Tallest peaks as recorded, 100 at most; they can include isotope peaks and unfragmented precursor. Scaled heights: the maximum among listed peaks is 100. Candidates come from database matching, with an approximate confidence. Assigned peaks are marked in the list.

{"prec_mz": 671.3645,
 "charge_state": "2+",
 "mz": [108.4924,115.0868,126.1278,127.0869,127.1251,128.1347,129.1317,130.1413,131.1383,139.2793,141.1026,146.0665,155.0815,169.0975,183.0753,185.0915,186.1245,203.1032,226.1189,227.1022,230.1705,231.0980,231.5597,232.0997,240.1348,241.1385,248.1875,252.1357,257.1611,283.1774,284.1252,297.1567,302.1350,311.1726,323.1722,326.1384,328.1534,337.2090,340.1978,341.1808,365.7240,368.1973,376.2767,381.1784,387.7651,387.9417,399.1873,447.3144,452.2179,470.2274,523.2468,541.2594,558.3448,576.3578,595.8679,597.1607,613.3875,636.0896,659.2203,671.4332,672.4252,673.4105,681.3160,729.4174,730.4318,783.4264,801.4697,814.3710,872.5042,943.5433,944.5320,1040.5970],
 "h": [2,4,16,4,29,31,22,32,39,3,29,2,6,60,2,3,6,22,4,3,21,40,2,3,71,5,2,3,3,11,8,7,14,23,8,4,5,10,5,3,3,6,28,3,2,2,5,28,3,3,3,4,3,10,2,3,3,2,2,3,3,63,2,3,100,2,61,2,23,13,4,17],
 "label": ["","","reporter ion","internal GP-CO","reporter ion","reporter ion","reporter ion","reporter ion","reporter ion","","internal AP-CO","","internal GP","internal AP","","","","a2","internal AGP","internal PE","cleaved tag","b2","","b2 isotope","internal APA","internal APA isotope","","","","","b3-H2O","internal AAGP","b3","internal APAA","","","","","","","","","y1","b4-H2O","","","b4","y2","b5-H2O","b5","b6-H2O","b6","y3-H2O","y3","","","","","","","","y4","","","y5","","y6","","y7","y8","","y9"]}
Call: TEAPAAAGPEAK(+229.16)
Probability correct: 0.99
Modified residues: a TMT 6/10/11-plex tag on K12
Chemical formula: C55[13C]4H97N14[15N]O20
Theoretical neutral mass: 1340.7139 Da
Precursor error: +0.4 ppm
Cleavages seen: 10 of 11
Protein: Brain acid soluble protein 1 (Basp1, Q91XV3)
Organism: Mus musculus
Precursor neutral mass: 1340.714 Da
Stretches of unproven order: T1-E2

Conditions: In terms of species, the sample is from Mus musculus. The sample: material: brain myelin; mixed conditions: wild type and FA2H knockout at 6, 13 and 17 months. Cleavage enzyme: trypsin. Acquired on LTQ Orbitrap Velos. Fragment peaks have been charge-reduced to 1+ wherever their charge could be determined.